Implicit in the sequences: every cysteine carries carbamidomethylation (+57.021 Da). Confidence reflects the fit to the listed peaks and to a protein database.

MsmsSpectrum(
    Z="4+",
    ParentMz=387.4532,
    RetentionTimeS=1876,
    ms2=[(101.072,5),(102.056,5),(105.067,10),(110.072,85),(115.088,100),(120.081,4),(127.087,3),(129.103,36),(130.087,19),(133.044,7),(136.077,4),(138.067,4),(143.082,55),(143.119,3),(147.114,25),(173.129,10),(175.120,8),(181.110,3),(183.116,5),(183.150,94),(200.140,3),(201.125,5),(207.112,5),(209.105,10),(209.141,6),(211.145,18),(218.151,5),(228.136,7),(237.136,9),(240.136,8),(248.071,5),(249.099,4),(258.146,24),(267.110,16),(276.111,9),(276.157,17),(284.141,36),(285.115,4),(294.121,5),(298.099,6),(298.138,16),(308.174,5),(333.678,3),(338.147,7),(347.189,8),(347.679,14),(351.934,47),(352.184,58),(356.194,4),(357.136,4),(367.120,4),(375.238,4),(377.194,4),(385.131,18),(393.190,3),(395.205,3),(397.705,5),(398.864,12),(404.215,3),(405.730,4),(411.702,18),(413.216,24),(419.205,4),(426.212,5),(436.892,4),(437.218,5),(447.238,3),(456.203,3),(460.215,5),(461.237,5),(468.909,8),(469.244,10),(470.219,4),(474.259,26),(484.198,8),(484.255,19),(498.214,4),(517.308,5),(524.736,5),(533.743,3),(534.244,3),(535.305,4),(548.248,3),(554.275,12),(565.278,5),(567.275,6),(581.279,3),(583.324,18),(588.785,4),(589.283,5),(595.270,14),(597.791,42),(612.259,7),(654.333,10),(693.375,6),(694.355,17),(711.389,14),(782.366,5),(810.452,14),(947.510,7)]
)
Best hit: AAPISCHVQVAHEK
Match probability: 99%
Elemental formula: C66H107N21O20S | Calculated mass: 1545.7722 Da | Error: +7.4 ppm | Backbone bonds with an ion: 12 of 13 | Protein match: Glucokinase regulatory protein (GCKR, Q14397) | Organism: Homo sapiens | Precursor neutral mass: 1545.784 Da
Assigned peaks: 115.088 [a2], 183.150 [int. PI-CO], 110.072 [H immonium], 352.184 [y12++++ isotope], 143.082 [b2], 351.934 [y12++++], 597.791 [y10++], 129.103 [y1-H2O], 474.259 [y8++], 147.114 [y1], 258.146 [y2-H2O], 413.216 [y3], 484.255 [y4], 130.087 [y1-NH3], 583.324 [y5], 385.131 [int. SCH], 211.145 [int. PI], 276.157 [y2], 694.355 [y6-NH3], 267.110 [int. HE], 347.679 [y6-NH3++], 711.389 [y6], 810.452 [y7], 595.270 [int. PISCH], 554.275 [y9++], 398.864 [y10+++], 469.244 [y12+++ isotope], 654.333 [y11++], 209.105 [int. AH], 173.129 [int. IS-CO], 237.136 [int. HV], 468.909 [y12+++], 240.136 [b3], 347.189 [y6-H2O++], 484.198 [int. SCHV], 338.147 [int. AHE], 228.136 [int. VQ], 133.044 [C(cam) immonium], 947.510 [y8], 209.141 [int. HV-CO], 298.099 [int. CH], 693.375 [y6-H2O], 248.071 [int. SC], 201.125 [int. IS], 589.283 [y10-NH3++], 308.174 [int. VAH], 101.072 [Q immonium], 102.056 [E immonium], 437.218 [int. VAHE], 207.112 [y3++], 249.099 [int. HE-H2O], 405.730 [y7++], 356.194 [y6++], 588.785 [y10-H2O++], 367.120 [int. SCH-H2O], 498.214 [int. ISCH], 200.140 [int. VQ-CO], 181.110 [int. AH-CO], 395.205 [y3-H2O]

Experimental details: The analysed material came from Homo sapiens. The sample: method: Q Exactive, LC-MS/MS. For digestion, trypsin was used. These are HCD spectra.